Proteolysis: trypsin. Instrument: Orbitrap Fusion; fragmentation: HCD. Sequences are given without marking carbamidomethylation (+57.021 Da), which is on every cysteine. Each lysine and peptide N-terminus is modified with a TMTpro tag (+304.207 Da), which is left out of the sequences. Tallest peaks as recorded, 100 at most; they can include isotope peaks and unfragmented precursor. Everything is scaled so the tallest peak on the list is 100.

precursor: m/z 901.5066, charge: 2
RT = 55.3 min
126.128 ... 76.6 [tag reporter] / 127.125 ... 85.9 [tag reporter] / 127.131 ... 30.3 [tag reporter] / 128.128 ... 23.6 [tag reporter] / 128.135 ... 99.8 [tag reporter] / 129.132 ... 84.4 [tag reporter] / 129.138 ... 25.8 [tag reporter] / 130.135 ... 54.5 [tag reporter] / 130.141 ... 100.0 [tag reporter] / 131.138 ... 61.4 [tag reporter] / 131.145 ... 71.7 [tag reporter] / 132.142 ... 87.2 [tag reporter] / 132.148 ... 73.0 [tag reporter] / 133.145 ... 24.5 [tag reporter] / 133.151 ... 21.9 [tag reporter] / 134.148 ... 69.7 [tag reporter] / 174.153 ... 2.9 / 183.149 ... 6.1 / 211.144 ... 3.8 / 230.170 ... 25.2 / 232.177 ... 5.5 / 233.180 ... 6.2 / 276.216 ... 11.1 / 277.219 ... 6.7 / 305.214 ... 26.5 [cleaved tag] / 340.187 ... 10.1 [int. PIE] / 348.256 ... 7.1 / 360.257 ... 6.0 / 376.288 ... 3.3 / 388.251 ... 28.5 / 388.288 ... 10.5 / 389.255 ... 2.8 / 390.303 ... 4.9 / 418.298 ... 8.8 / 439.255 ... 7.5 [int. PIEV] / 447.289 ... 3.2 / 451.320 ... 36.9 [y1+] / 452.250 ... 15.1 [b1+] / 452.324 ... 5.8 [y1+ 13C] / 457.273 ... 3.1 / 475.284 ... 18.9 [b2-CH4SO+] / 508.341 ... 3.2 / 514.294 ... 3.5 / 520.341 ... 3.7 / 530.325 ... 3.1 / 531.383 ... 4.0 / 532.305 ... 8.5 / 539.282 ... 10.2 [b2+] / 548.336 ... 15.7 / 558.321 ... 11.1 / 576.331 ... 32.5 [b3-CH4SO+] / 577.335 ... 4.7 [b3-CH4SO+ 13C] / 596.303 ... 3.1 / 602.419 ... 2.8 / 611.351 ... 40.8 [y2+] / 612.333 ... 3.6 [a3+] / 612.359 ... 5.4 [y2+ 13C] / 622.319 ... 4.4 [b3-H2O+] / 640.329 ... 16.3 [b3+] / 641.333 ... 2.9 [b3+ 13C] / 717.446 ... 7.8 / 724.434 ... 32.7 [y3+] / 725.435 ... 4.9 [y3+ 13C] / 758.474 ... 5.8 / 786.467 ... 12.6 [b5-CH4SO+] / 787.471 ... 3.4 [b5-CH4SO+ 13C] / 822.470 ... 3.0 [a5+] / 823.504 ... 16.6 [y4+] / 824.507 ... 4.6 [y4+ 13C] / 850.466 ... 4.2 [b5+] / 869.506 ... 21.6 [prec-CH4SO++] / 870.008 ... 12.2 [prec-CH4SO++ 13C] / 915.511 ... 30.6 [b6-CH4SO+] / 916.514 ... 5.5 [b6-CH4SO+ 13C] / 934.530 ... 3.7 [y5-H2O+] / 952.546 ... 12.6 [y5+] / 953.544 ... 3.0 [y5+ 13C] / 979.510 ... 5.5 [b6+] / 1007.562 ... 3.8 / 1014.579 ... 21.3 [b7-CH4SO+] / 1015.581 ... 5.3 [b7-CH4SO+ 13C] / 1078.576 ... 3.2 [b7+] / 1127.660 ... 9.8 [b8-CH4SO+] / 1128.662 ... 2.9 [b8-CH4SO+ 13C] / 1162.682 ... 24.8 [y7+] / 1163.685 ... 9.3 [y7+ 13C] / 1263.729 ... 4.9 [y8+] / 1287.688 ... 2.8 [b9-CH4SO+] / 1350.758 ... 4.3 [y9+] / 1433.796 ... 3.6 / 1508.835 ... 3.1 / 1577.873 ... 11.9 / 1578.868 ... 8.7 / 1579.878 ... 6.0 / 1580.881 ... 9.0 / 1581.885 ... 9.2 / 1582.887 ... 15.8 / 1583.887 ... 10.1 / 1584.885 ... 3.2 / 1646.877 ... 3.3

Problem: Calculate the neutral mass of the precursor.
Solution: M = (m/z − 1.00728) × 2 = 1800.999 Da.

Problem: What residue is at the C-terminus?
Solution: Lysine, K.

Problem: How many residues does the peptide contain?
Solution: The peptide is 10 residues long.

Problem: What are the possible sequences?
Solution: M[+15.9949]STPIEVLCK
Match probability: 0.99
Other possibilities: -

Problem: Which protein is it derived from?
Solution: Casein kinase I isoform delta (Csnk1d, Q06486), residues 233 to 242; number of other genes with the same peptide: 1.

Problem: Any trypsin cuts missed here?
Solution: None were missed.